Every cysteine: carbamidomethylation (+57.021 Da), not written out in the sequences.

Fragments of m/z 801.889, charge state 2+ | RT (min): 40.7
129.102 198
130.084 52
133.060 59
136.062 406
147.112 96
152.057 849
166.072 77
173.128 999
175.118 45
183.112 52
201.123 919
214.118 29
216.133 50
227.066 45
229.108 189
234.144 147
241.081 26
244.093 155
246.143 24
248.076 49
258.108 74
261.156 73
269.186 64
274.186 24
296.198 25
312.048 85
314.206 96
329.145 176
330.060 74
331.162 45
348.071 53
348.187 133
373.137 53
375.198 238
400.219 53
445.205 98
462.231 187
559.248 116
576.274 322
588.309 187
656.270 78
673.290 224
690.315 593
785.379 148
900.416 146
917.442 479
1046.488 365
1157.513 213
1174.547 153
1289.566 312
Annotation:
147.11	y1
234.14	y2
348.19	y3
462.23	y4
576.27	y5
690.32	y6
917.44	y8
1046.49	y9
1174.55	y10
1289.57	y11
201.12	b2
314.21	b3
129.10	y1-H2O
130.08	y1-NH3
216.13	y2-H2O
331.16	y3-NH3
445.21	y4-NH3
559.25	y5-NH3
673.29	y6-NH3
900.42	y8-NH3
1157.51	y10-NH3
183.11	b2-H2O
296.20	b3-H2O
173.13	a2
244.09	internal-DQ
258.11	internal-QE
373.14	internal-DQE
Sequence: SLLDQENLNNNNSK (prob. 99%)
Modifications: none
Chemical formula: C64H107N21O27
Calculated monoisotopic mass: 1601.7645 Da
Share of listed intensity explained: 67%
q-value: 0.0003

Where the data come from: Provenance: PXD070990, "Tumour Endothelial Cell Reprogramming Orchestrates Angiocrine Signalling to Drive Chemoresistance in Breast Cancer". The sample was prepared from Mus musculus. The study asks how doxorubicin-induced reprogramming of tumour endothelial cells alters angiocrine signalling and promotes chemoresistance in the MMTV-PyMT mouse breast cancer model. For phosphoproteomics, MMTV-PyMT tumour-derived cancer cells were primed with conditioned media from tumour endothelial cells treated with vehicle or doxorubicin, then treated with vehicle (PBS) or doxorubicin for 45 minutes or 2 days. Cells lysed in 8 M urea, reduced, alkylated, trypsin-bead digested, C18 desalted; phosphopeptides enriched with TiO2; label-free LC-MS/MS on Q Exactive, Mascot search, Pescal quantification. Recorded for this sample: strain: MMTV-PyMT tumour-derived cancer cells; material: cultured tumour epithelial cells; time: 2 days; extract: phosphopeptides (TiO2 enrichment). The peptides come from proteins digested with trypsin. MS used: Q Exactive.